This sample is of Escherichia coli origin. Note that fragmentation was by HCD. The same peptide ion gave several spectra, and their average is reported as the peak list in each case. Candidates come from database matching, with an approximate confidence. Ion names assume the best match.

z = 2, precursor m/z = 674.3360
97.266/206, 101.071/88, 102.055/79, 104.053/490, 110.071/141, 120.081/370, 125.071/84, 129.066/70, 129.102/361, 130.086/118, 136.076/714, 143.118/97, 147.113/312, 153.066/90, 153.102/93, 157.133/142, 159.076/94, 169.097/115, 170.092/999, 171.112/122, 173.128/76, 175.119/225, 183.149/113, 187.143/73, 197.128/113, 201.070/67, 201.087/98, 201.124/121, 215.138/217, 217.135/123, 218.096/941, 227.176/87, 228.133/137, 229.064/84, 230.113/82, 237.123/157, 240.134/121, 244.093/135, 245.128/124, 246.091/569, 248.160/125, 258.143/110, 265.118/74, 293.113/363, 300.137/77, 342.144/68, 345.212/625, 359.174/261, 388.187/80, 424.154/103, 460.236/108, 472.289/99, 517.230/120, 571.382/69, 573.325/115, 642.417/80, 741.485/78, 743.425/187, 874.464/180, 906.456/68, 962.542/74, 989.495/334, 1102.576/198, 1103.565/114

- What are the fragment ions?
  147.113 y(1)
248.160 y(2)
345.212 y(3)
460.236 y(4)
573.325 y(5)
743.425 y(7)
874.464 y(8)
989.495 y(9)
1102.576 y(10)
246.091 b(2)
359.174 b(3)
129.102 y(1)-H2O
130.086 y(1)-NH3
229.064 b(2)-NH3
342.144 b(3)-NH3
218.096 a(2)
104.053 M immonium
1103.565 y(10) 13C

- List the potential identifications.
  NMIDMGILDPTK
Reliability: very high, 99%

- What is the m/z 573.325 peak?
  Peak m/z 573.325 -> y(5): the last 5 residues (LDPTK), charge 1+.

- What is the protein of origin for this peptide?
  Chaperonin GroEL (groEL, P0A6F5), residues 487 to 498.

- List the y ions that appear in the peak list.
  y1, y2, y3, y4, y5, y7, y8, y9 and y10.